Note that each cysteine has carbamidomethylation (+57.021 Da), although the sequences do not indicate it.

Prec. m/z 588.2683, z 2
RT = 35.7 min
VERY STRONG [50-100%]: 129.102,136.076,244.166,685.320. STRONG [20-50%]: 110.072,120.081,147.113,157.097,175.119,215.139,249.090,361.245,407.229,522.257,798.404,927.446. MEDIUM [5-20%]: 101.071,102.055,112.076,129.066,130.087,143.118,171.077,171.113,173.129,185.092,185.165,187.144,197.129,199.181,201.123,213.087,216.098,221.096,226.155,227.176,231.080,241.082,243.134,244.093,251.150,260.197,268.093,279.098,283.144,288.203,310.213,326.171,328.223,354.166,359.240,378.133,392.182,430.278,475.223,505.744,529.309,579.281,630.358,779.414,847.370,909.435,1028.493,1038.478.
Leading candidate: M[Oxidation]TELYDYPK - 0.99
Molecular formula: C53H78N10O18S
Explained intensity: 55%
Backbone bonds with an ion: 8 of 8
Precursor neutral mass: 1174.522 Da
Order not fixed by the main ion series: none
Fragment assignments:
147.113,y1
244.166,y2
407.229,y3
522.257,y4
685.320,y5
798.404,y6
927.446,y7
1028.493,y8
249.090,b2
378.133,b3
129.102,y1-H2O
130.087,y1-NH3
226.155,y2-H2O
909.435,y7-H2O
505.744,y8-H2O++
185.092,b2-CH4SO
231.080,b2-H2O
221.096,a2
215.139,int. EL-CO
243.134,int. EL
279.098,int. YD
392.182,int. LYD
102.055,E immonium
136.076,Y immonium

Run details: Source organism: Mus musculus. Experimental condition: strain: T. gondii ME49 expressing GFP and luciferase; material: bone marrow-derived dendritic cells; treatment: Toxoplasma gondii infection; time: 2 h post-infection. Proteolysis was carried out with trypsin. Note that the data were acquired on Q Exactive HF with HCD fragmentation.